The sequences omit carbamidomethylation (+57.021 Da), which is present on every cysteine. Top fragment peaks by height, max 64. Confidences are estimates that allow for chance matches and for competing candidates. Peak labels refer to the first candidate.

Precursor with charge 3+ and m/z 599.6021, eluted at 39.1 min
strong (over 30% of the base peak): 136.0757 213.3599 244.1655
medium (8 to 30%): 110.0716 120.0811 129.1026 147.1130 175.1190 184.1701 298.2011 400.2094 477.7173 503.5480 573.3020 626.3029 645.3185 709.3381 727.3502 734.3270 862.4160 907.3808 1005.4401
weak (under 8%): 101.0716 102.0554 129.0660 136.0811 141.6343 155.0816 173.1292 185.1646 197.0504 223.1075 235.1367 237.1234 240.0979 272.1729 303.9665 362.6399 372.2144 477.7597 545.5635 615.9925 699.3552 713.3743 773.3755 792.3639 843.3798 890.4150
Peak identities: Imm-E at 102.0554, y1-H2O at 129.1026, Imm-Y at 136.0757, y1 at 147.1130, y2 at 244.1655, a3 at 372.2144, b3 at 400.2094, b5 at 626.3029, y6 at 645.3185, a6 at 699.3552, b6-H2O at 709.3381, b6 at 727.3502, y8-CH4SO at 843.3798, a7 at 862.4160, b7 at 890.4150, y8 at 907.3808, b8 at 1005.4401
Top candidate: RGWPETYDM[+15.9949]NASEPK
P(correct): 99%
Modified residues: oxidation on M9; Chemical formula: C77H113N21O27S; Error: +0.5 ppm; Explained intensity: 58%; Bonds covered: 8 of 14; Protein match: Signal-induced proliferation-associated 1-like protein 3 (Sipa1l3, G3X9J0); Location: 1042-1056; Order taken from the database: R1-W3, P4-E5, N10-E13

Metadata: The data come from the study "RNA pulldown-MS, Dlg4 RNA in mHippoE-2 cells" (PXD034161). Organism(s): Mus musculus. Recorded for this sample: strain: mHippoE-2; material: hippocampal cell line lysate; extract: RNA pulldown, streptavidin-agarose, biotin elution. Protein digestion was performed with trypsin. Instrument for these spectra: Q Exactive HF.